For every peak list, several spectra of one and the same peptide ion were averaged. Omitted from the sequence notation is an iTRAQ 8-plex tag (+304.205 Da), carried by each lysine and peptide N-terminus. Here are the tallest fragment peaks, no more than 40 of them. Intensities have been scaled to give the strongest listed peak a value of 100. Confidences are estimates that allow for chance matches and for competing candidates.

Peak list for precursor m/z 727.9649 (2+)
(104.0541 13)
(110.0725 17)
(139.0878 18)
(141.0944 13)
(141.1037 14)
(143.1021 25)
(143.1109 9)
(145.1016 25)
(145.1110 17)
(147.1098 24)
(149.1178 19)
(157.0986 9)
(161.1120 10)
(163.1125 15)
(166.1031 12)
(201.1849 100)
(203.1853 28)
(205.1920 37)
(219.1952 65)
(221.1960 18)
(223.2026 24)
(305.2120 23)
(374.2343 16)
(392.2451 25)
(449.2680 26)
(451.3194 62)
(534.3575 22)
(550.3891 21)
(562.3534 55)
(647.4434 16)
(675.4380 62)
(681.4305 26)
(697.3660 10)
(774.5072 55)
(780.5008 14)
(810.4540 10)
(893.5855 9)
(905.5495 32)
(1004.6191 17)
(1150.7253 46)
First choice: SGLLVMVK, 0.99
Chemical formula: C52[13C]14H119N15[15N]2O16S | Monoisotopic mass: 1453.9152 Da | Stretches of unproven order: none
Marked peaks: {"immonium M": 104.0541, "cleaved tag": 305.2120, "b1": 392.2451, "b2": 449.2680, "y1": 451.3194, "a3": 534.3575, "y2": 550.3891, "b3": 562.3534, "a4": 647.4434, "b4": 675.4380, "y3": 681.4305, "b5": 774.5072, "y4": 780.5008, "y5": 893.5855, "b6": 905.5495, "b7": 1004.6191}

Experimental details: Organism(s): Escherichia coli. Spectra were acquired by HCD fragmentation.